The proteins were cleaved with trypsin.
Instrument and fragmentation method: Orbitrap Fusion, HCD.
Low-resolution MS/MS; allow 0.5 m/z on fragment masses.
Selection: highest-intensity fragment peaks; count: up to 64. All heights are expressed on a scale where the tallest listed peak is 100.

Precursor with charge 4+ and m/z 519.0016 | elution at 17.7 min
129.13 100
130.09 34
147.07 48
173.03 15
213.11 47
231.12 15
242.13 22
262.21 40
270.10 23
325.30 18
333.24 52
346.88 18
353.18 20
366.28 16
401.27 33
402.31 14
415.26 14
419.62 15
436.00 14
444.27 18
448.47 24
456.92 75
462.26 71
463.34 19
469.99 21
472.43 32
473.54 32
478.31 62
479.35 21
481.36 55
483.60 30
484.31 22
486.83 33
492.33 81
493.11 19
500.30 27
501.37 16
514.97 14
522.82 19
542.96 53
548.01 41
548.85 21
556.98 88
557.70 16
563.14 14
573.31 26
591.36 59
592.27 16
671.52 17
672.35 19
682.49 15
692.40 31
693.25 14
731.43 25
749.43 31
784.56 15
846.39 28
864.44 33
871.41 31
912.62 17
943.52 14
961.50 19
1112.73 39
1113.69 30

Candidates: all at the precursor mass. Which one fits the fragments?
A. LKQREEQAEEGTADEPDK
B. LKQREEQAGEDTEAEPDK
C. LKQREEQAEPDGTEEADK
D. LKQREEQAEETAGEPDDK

LKQREEQAEPDGTEEADK (C).

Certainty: confident
Peak assignments: 129.13: y1-H2O, 147.07: y1, 242.13: b2, 262.21: y2, 333.24: y3, 346.88: y6++, 444.27: y4-H2O, 456.92: b7++, 462.26: y4, 463.34: y4 isotope, 481.36: y9++, 492.33: b8++, 548.01: b9-H2O++, 556.98: b9++, 573.31: y5-H2O, 591.36: y5, 592.27: y5 isotope, 682.49: b12-H2O++, 692.40: y6, 693.25: y6 isotope, 731.43: y7-H2O, 749.43: y7, 784.56: b6, 846.39: y8-H2O, 864.44: y8, 912.62: b7, 943.52: y9-H2O, 961.50: y9, 1112.73: b9, 1113.69: b9 isotope